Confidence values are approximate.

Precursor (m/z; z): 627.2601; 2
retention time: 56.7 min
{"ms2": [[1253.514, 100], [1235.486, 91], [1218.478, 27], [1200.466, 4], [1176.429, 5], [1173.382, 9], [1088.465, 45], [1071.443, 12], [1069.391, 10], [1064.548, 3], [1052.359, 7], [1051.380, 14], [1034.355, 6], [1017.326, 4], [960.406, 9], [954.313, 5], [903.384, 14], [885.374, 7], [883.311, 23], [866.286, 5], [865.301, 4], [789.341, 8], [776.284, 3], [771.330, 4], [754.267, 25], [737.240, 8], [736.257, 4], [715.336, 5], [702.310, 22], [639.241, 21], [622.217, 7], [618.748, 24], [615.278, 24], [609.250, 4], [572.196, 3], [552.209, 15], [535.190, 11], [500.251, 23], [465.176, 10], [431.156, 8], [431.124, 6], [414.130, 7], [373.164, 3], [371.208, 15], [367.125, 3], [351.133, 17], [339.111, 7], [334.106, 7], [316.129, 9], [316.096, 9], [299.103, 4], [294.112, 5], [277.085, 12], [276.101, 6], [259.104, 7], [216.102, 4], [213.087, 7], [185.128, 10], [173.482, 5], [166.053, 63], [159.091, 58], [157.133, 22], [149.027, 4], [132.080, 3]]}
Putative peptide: ALWEDSSNGQM(ox) 99%
PTMs: oxidation on M11
Calculated mass: 1252.5030 Da
Matched intensity: 74%
Bonds covered: 9 of 10
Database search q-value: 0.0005
Protein match: DNA (cytosine-5)-methyltransferase 1 (DNMT1, P26358)
Protein positions: 781-791
Species: Homo sapiens
Residues whose order the peaks leave open: A1-L2
Fragment assignments:
| m/z | ion |
|---|---|
| 166.053 | y1 |
| 294.112 | y2 |
| 351.133 | y3 |
| 465.176 | y4 |
| 552.209 | y5 |
| 639.241 | y6 |
| 754.267 | y7 |
| 883.311 | y8 |
| 1069.391 | y9 |
| 185.128 | b2 |
| 371.208 | b3 |
| 500.251 | b4 |
| 615.278 | b5 |
| 702.310 | b6 |
| 789.341 | b7 |
| 903.384 | b8 |
| 960.406 | b9 |
| 1088.465 | b10 |
| 276.101 | y2-H2O |
| 277.085 | y2-NH3 |
| 334.106 | y3-NH3 |
| 622.217 | y6-NH3 |
| 736.257 | y7-H2O |
| 737.240 | y7-NH3 |
| 865.301 | y8-H2O |
| 866.286 | y8-NH3 |
| 1051.380 | y9-H2O |
| 1052.359 | y9-NH3 |
| 771.330 | b7-H2O |
| 885.374 | b8-H2O |
| 1071.443 | b10-NH3 |
| 157.133 | a2 |
| 618.748 | p-NH3++ |
| 1253.514 | p |
| 259.104 | int. SNG |
| 316.129 | int. WE |
| 431.156 | int. WED |
| 159.091 | immonium W |

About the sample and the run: The material is from Homo sapiens. Experimental condition: run type: fraction series; strain: SK-N-MC expressing HLA-A*02:01; material: cells; health: Ewing sarcoma; treatment: untreated; extract: HLA class I peptides (bb7.2 immunoprecipitation); fraction: 8. Prep note: protease digestion skipped. Analysis was carried out on Orbitrap Fusion.